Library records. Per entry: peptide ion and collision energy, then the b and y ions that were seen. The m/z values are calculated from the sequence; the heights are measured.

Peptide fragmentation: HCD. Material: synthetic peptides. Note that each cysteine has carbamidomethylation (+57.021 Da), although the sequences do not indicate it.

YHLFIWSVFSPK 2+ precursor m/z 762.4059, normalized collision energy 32
<peaks>
147.113 / 0.05 (y(1))
244.166 / 0.25 (y(2))
301.130 / 1.00 (b(2))
331.198 / 0.15 (y(3))
414.214 / 0.44 (b(3))
478.266 / 0.11 (y(4))
561.282 / 0.09 (b(4))
577.334 / 0.04 (y(5))
664.366 / 0.09 (y(6))
674.366 / 0.05 (b(5))
680.874 / 0.06 (y(11)^2+)
850.446 / 0.18 (y(7))
860.445 / 0.02 (b(6))
947.477 / 0.02 (b(7))
963.530 / 0.12 (y(8))
1046.546 / 0.01 (b(8))
1110.598 / 0.23 (y(9))
1223.682 / 0.24 (y(10))
</peaks>

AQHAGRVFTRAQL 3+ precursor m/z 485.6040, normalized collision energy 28
<peaks>
200.103 / 0.12 (b(2))
311.164 / 0.02 (b(6)^2+)
337.162 / 0.06 (b(3))
408.199 / 0.01 (b(4))
524.307 / 0.10 (y(9)^2+)
559.825 / 0.33 (y(10)^2+)
588.346 / 0.02 (y(5))
628.355 / 1.00 (y(11)^2+)
692.384 / 0.03 (y(12)^2+)
735.415 / 0.01 (y(6))
</peaks>

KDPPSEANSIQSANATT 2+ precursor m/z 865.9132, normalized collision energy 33
<peaks>
120.066 / 0.21 (y(1))
221.113 / 0.99 (y(2))
244.129 / 0.92 (b(2))
292.150 / 0.06 (y(3))
341.182 / 0.36 (b(3))
406.193 / 0.10 (y(4))
463.714 / 0.26 (b(9)^2+)
477.230 / 0.07 (y(5))
520.256 / 0.08 (b(10)^2+)
525.267 / 0.21 (b(5))
584.286 / 0.30 (b(11)^2+)
627.802 / 0.22 (b(12)^2+)
654.309 / 0.62 (b(6))
663.320 / 0.12 (b(13)^2+)
692.321 / 0.16 (y(7))
720.342 / 0.19 (b(14)^2+)
725.346 / 0.43 (b(7))
755.860 / 0.68 (b(15)^2+)
806.384 / 0.09 (b(16)^2+)
839.389 / 0.44 (b(8))
926.421 / 0.54 (b(9))
1039.505 / 1.00 (b(10))
1167.564 / 0.54 (b(11))
1254.596 / 0.11 (b(12))
1325.633 / 0.22 (b(13))
</peaks>

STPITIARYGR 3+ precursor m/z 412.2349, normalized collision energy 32
<peaks>
175.119 / 0.06 (y(1))
189.087 / 0.11 (b(2))
311.675 / 0.02 (y(5)^2+)
368.217 / 0.06 (y(6)^2+)
395.204 / 0.04 (y(3))
418.741 / 0.74 (y(7)^2+)
475.283 / 0.60 (y(8)^2+)
523.809 / 1.00 (y(9)^2+)
622.342 / 0.02 (y(5))
735.426 / 0.01 (y(6))
836.474 / 0.04 (y(7))
</peaks>

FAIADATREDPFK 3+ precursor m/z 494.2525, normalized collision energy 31
<peaks>
147.113 / 0.28 (y(1))
219.113 / 0.46 (b(2))
294.181 / 0.13 (y(2))
332.197 / 0.03 (b(3))
391.234 / 1.00 (y(3))
482.248 / 0.16 (y(8)^2+)
506.261 / 0.03 (y(4))
539.762 / 0.13 (y(9)^2+)
575.280 / 0.58 (y(10)^2+)
631.822 / 0.89 (y(11)^2+)
667.341 / 0.50 (y(12)^2+)
892.452 / 0.02 (y(7))
963.489 / 0.04 (y(8))
1078.516 / 0.08 (y(9))
1149.553 / 0.09 (y(10))
1187.569 / 0.03 (b(11))
</peaks>

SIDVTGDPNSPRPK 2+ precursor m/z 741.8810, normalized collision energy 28
<peaks>
201.123 / 0.15 (b(2))
244.166 / 0.07 (y(2))
316.150 / 0.63 (b(3))
398.227 / 0.03 (y(7)^2+)
415.219 / 0.21 (b(4))
484.251 / 0.01 (y(9)^2+)
497.319 / 0.11 (y(4))
516.266 / 0.12 (b(5))
534.775 / 0.12 (y(10)^2+)
573.288 / 0.02 (b(6))
584.309 / 0.22 (y(11)^2+)
641.823 / 0.33 (y(12)^2+)
688.315 / 0.20 (b(7))
698.394 / 0.02 (y(6))
795.447 / 1.00 (y(7))
910.474 / 0.10 (y(8))
967.496 / 0.38 (y(9))
986.443 / 0.03 (b(10))
1068.543 / 0.59 (y(10))
1167.612 / 0.06 (y(11))
1239.596 / 0.04 (b(12))
1282.639 / 0.17 (y(12))
</peaks>

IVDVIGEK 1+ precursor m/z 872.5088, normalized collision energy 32
<peaks>
147.113 / 0.03 (y(1))
213.160 / 0.08 (b(2))
328.187 / 0.57 (b(3))
333.177 / 0.87 (y(3))
427.255 / 1.00 (b(4))
446.261 / 0.66 (y(4))
540.339 / 0.23 (b(5))
545.329 / 0.42 (y(5))
597.361 / 0.11 (b(6))
660.356 / 0.40 (y(6))
726.403 / 0.18 (b(7))
759.425 / 0.11 (y(7))
</peaks>

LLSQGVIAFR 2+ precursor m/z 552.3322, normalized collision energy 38
<peaks>
175.119 / 0.20 (y(1))
227.175 / 0.32 (b(2))
314.207 / 0.04 (b(3))
322.187 / 0.08 (y(2))
393.224 / 0.23 (y(3))
506.309 / 0.34 (y(4))
605.377 / 0.13 (y(5))
662.398 / 0.75 (y(6))
790.457 / 0.19 (y(7))
877.489 / 1.00 (y(8))
990.573 / 0.09 (y(9))
</peaks>

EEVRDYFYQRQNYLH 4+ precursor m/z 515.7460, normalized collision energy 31
<peaks>
156.077 / 1.00 (y(1))
259.092 / 0.02 (b(2))
269.161 / 0.11 (y(2))
374.521 / 0.05 (y(8)^3+)
415.717 / 0.06 (y(6)^2+)
423.544 / 0.03 (y(9)^3+)
432.224 / 0.02 (y(3))
479.746 / 0.34 (y(7)^2+)
516.241 / 0.08 (y(11)^3+)
546.267 / 0.01 (y(4))
561.278 / 0.87 (y(8)^2+)
568.274 / 0.21 (y(12)^3+)
601.297 / 0.20 (y(13)^3+)
629.289 / 0.02 (b(5))
634.812 / 0.36 (y(9)^2+)
644.311 / 0.07 (y(14)^3+)
716.344 / 0.01 (y(10)^2+)
773.857 / 0.02 (y(11)^2+)
792.352 / 0.03 (b(6))
830.427 / 0.02 (y(6))
</peaks>